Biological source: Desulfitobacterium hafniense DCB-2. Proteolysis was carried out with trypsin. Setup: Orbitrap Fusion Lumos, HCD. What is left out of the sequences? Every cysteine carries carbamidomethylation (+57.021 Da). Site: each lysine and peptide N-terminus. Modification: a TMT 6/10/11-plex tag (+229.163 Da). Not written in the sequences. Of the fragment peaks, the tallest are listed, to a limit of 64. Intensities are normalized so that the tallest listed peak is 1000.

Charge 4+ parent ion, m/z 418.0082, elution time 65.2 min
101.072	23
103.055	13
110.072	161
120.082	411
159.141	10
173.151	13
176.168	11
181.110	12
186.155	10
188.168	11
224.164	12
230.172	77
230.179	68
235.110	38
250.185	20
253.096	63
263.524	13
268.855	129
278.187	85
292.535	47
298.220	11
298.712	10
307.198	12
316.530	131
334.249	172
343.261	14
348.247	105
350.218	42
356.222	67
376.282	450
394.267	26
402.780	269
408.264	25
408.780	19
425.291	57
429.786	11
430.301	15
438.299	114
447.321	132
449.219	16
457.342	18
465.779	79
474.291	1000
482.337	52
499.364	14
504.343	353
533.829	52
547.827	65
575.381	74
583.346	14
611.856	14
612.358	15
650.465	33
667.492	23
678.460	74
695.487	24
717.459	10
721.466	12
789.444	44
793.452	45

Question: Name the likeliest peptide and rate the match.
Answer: LRPVHDFAGAK [99%]

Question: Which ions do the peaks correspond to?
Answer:
110.072  H immonium
120.082  F immonium
224.164  y2++
230.172  cleaved tag
250.185  b2++
253.096  internal-HD
278.187  b5+++
298.712  b3++
316.530  b6+++
343.261  b1
348.247  b4++
376.282  y1
408.264  b5-NH3++
447.321  y2
449.219  internal-PVHD
465.779  b6-NH3++
474.291  b6++
482.337  b2-NH3
499.364  b2
504.343  y3
547.827  b7++
575.381  y4
583.346  b8++
611.856  b9++
612.358  b9++ iso1
667.492  a4
678.460  b4-NH3
695.487  b4

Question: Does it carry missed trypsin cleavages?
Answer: No, none.

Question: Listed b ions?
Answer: b1, b2, b3, b4, b5, b6, b7, b8 and b9.